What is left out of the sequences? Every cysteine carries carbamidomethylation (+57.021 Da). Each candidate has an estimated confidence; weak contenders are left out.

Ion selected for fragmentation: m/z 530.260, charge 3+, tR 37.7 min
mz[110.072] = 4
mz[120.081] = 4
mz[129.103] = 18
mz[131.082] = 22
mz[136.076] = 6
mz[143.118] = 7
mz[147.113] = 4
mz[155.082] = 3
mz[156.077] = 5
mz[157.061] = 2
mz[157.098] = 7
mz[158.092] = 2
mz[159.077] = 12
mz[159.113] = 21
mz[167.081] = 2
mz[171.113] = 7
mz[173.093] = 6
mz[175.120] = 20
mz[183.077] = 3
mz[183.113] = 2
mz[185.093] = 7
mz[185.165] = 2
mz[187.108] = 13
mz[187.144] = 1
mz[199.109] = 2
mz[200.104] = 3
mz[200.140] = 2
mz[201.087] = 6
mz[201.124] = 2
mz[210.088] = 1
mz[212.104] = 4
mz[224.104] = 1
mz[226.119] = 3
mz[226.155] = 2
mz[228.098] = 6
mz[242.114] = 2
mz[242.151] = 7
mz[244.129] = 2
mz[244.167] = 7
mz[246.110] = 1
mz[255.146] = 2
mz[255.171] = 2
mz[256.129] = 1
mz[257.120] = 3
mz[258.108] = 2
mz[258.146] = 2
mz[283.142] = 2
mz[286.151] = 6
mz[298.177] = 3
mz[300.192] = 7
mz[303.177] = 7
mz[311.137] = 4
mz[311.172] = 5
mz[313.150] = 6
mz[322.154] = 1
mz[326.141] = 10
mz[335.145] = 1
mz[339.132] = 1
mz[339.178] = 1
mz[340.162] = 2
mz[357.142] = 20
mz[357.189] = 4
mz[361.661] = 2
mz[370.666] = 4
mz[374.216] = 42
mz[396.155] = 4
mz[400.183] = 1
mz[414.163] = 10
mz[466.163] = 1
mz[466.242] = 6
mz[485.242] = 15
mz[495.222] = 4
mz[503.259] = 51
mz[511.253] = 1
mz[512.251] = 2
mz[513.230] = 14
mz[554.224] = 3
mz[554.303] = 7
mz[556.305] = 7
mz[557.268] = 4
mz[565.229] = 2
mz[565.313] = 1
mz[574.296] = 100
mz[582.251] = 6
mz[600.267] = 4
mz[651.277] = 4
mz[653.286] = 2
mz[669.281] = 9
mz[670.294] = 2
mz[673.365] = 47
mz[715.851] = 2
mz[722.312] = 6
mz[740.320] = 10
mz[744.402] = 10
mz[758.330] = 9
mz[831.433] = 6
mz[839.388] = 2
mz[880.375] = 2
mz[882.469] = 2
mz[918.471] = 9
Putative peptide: SAPSGDGVSSAVAEAQR (prob. 99%)
Mods: none
Calculated mass: 1587.7489 Da
Cleavages seen: 12 of 16
Protein match: Eukaryotic peptide chain release factor GTP-binding subunit ERF3B (GSPT2, Q8IYD1)
Location: 25-41
Protein's organism: Homo sapiens
Observed mass: 1587.758 Da
Order not shown by the fragments: S1-A2, S4-G5, D6-V8
Ion assignments:
175.12	y1
303.18	y2
374.22	y3
503.26	y4
574.30	y5
673.37	y6
744.40	y7
831.43	y8
918.47	y9
715.85	y15^2+
159.08	b2
256.13	b3
400.18	b5
758.33	b9
158.09	y1-NH3
286.15	y2-NH3
357.19	y3-NH3
557.27	y5-NH3
554.22	b7-H2O
653.29	b8-H2O
740.32	b9-H2O
131.08	a2
129.10	int(GV-CO)
143.12	int(AV-CO)
157.10	int(GV)
159.11	int(VS-CO)
167.08	int(PS-H2O)
171.11	int(AV)
173.09	int(AE-CO)
183.08	int(AE-H2O)
185.09	int(PS)
187.11	int(VS)
200.10	int(AQ)
201.09	int(AE)
224.10	int(PSG-H2O)
226.12	int(GVS-H2O)
228.10	int(SSA-H2O)
242.11	int(PSG)
242.15	int(AVA)
244.13	int(GVS)
246.11	int(SSA)
258.15	int(SAV)
313.15	int(APSG)
357.14	int(PSGD)
414.16	int(PSGDG)
513.23	int(PSGDGV)

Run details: The analysed material came from Homo sapiens. MS/MS fragmentation: HCD.